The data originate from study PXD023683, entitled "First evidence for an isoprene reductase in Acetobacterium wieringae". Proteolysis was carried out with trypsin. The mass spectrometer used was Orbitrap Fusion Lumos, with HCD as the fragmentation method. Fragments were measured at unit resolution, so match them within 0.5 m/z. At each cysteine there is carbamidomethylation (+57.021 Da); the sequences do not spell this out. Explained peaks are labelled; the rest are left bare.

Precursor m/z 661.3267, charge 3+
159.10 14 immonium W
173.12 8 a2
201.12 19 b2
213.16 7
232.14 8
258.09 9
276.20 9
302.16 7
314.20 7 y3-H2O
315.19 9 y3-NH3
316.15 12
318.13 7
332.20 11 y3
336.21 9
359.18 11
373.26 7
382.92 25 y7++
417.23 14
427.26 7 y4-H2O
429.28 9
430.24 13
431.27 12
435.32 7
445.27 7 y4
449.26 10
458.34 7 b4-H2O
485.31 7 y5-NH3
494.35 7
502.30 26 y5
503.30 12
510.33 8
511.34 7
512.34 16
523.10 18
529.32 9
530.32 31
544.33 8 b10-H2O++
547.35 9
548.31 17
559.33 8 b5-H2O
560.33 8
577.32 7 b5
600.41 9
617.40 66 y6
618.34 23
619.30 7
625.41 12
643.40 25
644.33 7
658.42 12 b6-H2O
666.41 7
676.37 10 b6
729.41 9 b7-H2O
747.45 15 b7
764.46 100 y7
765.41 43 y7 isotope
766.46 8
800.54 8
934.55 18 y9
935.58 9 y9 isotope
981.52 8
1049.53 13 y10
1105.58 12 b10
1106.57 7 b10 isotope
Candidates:
1. AEFQTVAWDGIFN[+0.9840]GLNAK - 95%
PTMs: deamidation on N13
Molecular formula: C91H132N22O28
Theoretical neutral mass: 1980.9581 Da
Error: +0.1 ppm
Explained intensity: 54%
Bond coverage: 12 of 17
Neutral mass: 1980.958 Da